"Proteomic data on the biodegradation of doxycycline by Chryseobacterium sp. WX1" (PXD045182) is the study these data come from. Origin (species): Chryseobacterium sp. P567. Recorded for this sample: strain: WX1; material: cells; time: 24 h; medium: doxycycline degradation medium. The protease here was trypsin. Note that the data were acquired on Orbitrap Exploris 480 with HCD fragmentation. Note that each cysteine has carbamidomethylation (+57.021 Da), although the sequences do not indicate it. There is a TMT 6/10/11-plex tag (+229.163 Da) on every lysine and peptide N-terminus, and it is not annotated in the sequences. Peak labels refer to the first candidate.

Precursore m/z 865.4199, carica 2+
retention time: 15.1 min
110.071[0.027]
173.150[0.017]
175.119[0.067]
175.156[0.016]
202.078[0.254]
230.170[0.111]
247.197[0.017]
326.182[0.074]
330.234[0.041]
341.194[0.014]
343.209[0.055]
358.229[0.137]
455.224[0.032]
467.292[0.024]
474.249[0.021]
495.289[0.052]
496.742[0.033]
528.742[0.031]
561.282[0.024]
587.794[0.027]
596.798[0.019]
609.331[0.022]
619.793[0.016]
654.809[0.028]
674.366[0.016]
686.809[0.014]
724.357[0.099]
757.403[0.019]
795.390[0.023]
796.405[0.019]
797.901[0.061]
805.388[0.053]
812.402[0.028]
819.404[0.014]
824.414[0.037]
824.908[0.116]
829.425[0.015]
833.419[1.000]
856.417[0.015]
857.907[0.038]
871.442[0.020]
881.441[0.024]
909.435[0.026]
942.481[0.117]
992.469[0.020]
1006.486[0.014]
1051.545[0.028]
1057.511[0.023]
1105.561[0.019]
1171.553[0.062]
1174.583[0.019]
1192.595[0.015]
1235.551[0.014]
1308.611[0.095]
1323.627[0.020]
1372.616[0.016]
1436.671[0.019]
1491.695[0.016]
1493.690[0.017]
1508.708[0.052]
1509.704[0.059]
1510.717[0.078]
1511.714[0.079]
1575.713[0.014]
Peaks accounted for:
y1 +R	175.119
y3 +PA	343.209
y4 +M	474.249
y5 +S	561.282
y6 +I	674.366
y9 +ANM(+15.99)	1006.486
y11 +ND	1235.551
y12 +H	1372.616
y12^2	686.809
b1 +Q	358.229
b2 +H	495.289
b3 +N	609.331
b4 +D	724.357
b5 +A	795.390
b6 +N	909.435
b6^2	455.224
b7^2 +M(+15.99)	528.742
y3-NH3	326.182
y7-CH4SO	757.403
y8-CH4SO	871.442
y9-CH4SO	942.481
y10-CH4SO	1057.511
y11-CH4SO	1171.553
y12-CH4SO	1308.611
y12-CH4SO^2	654.809
b7-CH4SO	992.469
b8-CH4SO	1105.561
b9-CH4SO	1192.595
b9-H2O^2	619.793
b10-CH4SO	1323.627
a1	330.234
a2	467.292
a6	881.441
prec-CH4SO^2	833.419
prec-H2O^2	856.417
immonium H	110.071
tag ion	230.170
Likeliest peptide: QHNDANM(+15.99)ISMPAR, probability 99%
Modified residues: oxidation on M7; Theoretical neutral mass: 1728.8239 Da; Precursor mass error: +0.8 ppm; Cleavages seen: 11 of 12; Neutral mass: 1728.825 Da